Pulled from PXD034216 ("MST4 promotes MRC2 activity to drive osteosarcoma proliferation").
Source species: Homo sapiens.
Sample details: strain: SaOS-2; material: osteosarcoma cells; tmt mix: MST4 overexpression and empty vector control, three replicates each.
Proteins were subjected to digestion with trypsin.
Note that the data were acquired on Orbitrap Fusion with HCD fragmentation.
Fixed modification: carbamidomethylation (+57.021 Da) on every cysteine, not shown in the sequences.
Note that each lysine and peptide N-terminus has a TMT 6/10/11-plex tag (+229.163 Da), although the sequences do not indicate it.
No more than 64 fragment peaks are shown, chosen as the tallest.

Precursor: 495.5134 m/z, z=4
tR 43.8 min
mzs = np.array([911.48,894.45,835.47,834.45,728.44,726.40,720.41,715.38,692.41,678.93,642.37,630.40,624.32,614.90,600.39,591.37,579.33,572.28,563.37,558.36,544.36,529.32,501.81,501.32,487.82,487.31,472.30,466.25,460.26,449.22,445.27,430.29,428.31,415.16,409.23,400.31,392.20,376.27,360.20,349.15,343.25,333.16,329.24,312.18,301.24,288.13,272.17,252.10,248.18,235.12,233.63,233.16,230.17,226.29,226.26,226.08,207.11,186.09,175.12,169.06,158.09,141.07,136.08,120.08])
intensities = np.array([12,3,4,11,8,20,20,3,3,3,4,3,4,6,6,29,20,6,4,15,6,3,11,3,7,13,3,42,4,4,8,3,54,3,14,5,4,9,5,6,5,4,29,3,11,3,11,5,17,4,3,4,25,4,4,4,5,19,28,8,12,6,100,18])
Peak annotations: immonium F = 120.08; immonium Y = 136.08; y1-NH3 = 158.09; y1 = 175.12; internal-NA = 186.09; cleaved tag = 230.17; y4++ = 233.63; a1 = 301.24; y2 = 312.18; b1 = 329.24; internal-GQF = 333.16; internal-NAY = 349.15; y3-NH3 = 392.20; a2 = 400.31; y3 = 409.23; b2 = 428.31; y4-NH3 = 449.22; y4 = 466.25; a3 = 563.37; y5 = 579.33; b3 = 591.37; a4 = 692.41; b4 = 720.41; y6 = 726.40; b5 = 834.45; y8-NH3 = 894.45; y8 = 911.48
Likeliest peptide: VVYENAYGQFIGPHR 0.99
Mods: only the fixed ones
Explained intensity: 69%
Protein: Thioredoxin reductase 1, cytoplasmic (TXNRD1, Q16881)
Location: 275-289
Residues the ladder does not order: A6-Y7, G8-Q9